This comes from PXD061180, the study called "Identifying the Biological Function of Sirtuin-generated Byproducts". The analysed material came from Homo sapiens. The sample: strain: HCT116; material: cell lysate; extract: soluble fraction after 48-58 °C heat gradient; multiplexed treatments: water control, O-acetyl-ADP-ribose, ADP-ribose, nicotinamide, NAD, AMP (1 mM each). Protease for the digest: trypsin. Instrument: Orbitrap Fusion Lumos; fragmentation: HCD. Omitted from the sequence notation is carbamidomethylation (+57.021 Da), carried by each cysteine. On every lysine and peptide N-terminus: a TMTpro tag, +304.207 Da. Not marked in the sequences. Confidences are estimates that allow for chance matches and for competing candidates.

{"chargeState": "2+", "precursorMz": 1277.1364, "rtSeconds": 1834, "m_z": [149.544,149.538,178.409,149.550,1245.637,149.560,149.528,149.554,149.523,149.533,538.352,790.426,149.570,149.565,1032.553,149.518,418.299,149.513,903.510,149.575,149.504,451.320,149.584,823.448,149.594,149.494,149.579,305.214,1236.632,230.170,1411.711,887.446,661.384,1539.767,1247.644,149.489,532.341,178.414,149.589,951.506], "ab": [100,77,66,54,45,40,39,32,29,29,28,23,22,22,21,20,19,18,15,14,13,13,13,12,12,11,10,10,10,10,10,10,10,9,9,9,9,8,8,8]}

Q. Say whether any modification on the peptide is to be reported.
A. Yes. What should be reported: oxidation on M13.

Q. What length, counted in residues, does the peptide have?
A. Residues: 16.

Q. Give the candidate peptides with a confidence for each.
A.
1. INEELESQYQQSM(+15.99)DSK	99%

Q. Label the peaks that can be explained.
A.
305.214,cleaved tag
418.299,b(1)
451.320,y(1)
532.341,b(2)
538.352,y(2)
661.384,b(3)
790.426,b(4)
823.448,y(5)-CH4SO
887.446,y(5)
903.510,b(5)
951.506,y(6)-CH4SO
1032.553,b(6)
1247.644,b(8)

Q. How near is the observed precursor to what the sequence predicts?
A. Theoretical m/z 1277.1353; mass error +0.8 ppm.

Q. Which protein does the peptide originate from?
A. Small acidic protein (SMAP, O00193), residues 76 to 91.

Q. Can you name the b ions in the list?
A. b1, b2, b3, b4, b5, b6 and b8.

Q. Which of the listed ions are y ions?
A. y1, y2 and y5.